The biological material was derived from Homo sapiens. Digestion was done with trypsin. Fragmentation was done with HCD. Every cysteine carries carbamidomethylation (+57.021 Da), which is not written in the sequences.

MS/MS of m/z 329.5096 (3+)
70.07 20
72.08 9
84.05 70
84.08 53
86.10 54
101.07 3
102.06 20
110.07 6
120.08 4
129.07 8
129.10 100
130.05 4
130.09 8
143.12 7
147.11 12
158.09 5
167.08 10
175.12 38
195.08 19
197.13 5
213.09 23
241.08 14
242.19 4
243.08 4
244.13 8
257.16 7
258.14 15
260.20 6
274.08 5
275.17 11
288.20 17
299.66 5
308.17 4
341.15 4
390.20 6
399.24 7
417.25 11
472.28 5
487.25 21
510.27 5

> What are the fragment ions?
* 147.11 = y1+
* 275.17 = y2+
* 390.20 = y3+
* 487.25 = y4+
* 244.13 = y4++
* 308.17 = y5++
* 129.10 = y1-H2O+
* 130.09 = y1-NH3+
* 257.16 = y2-H2O+
* 258.14 = y2-NH3+
* 299.66 = y5-NH3++
* 241.08 = b2-H2O+
* 102.06 = a1+
* 341.15 = internal PDQ
* 70.07 = imm. P
* 84.05 = imm. E-H2O
* 84.08 = imm. K-NH3
* 86.10 = imm. L/I
* 101.07 = imm. Q

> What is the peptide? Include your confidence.
  EELKPDQK - 99%

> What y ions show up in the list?
y1, y2, y3, y4 and y5.

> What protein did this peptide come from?
Signal recognition particle subunit SRP68 (SRP68, Q9UHB9), residues 353 to 360.

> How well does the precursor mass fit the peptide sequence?
By calculation the m/z is 329.5100, which means an error of -1.1 ppm.

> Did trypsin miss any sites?
No site was missed.